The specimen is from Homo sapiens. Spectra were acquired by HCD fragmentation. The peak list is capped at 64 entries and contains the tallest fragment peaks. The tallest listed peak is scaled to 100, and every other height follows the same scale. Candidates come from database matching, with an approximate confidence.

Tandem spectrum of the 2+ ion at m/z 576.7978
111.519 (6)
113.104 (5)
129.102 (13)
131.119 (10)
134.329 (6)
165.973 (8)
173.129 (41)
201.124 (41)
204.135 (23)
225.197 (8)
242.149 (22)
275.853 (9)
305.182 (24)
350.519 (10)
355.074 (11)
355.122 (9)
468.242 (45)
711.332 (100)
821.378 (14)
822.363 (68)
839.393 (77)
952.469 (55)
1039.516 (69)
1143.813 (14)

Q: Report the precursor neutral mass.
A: From (m/z − 1.00728) × 2 we get 1151.581 Da.

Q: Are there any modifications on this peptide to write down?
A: No modifications to list.

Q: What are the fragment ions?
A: 204.14: y(2)+ +GK, 305.18: y(3)+ +T, 468.24: y(4)+ +Y, 711.33: y(6)+ +NE, 839.39: y(7)+ +Q, 952.47: y(8)+ +L, 1039.52: y(9)+ +S, 201.12: b(2)+ +LS, 129.10: y(1)-H2O+, 821.38: y(7)-H2O+, 822.36: y(7)-NH3+, 173.13: a(2)+, 242.15: internal-LQ

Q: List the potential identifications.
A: LSLQNEYTGK [0.99]

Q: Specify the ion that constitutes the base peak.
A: m/z 711.332 is assigned as y(6)+, that is, the last 6 residues (NEYTGK), charge 1+.

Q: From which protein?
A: Sialic acid-binding Ig-like lectin 12 (SIGLEC12, Q96PQ1), residues 461 to 470.

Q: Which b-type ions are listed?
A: b2.

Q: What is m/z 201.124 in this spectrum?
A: m/z 201.124 is due to b(2)+, that is, the first 2 residues (LS), charge 1+.